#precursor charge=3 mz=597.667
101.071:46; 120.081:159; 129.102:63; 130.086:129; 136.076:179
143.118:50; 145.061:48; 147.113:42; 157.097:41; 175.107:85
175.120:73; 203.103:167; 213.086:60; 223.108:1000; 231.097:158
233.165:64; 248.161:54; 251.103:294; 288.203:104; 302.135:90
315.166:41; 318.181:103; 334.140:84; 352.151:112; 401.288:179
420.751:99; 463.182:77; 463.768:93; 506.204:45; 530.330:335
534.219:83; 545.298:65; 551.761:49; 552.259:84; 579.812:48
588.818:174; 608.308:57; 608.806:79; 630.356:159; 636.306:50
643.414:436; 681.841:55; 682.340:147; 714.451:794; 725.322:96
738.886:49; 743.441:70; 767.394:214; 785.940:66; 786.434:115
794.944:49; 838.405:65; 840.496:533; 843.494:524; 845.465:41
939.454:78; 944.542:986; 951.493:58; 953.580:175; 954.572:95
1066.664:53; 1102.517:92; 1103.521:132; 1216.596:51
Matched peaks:
| m/z | ion |
|---|---|
| 175.12 | y1 +R |
| 288.20 | y2 +I |
| 401.29 | y3 +I |
| 630.36 | y5 +ND |
| 743.44 | y6 +L |
| 840.50 | y7 +P |
| 420.75 | y7^2+ |
| 953.58 | y8 +L |
| 1066.66 | y9 +I |
| 794.94 | y13^2+ |
| 845.47 | y14^2+ +T |
| 203.10 | b2 +TT |
| 725.32 | b6 |
| 838.41 | b7 +I |
| 951.49 | b8 +L |
| 785.94 | y13-H2O^2+ |
| 786.43 | y13-NH3^2+ |
| 175.11 | a2 |
| 101.07 | Q immonium |
Peptide: TTQEQHILPLNDIIR
Confidence: very high, 99%
Chemical formula: C78H131N23O25; Calculated monoisotopic mass: 1789.9686 Da; Matched intensity: 23%; Bonds covered: 10 of 14; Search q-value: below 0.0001; Protein match: Two component transcriptional regulator, LytTR family (Celly_3077, F0RDF2); Residues the ladder does not order: Q3-H6, N11-D12

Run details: The study covers Cellulophaga lytica and Pseudosulfitobacter pseudonitzschiae. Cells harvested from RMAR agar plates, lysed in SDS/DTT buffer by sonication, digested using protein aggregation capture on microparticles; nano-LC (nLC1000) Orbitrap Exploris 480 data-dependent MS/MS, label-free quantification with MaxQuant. Recorded for this sample: material: cells from agar colonies; medium: RMAR agar (1.2% agar). The proteins underwent trypsin digestion. The instrument in this experiment was Orbitrap Exploris 480; ions were fragmented by HCD.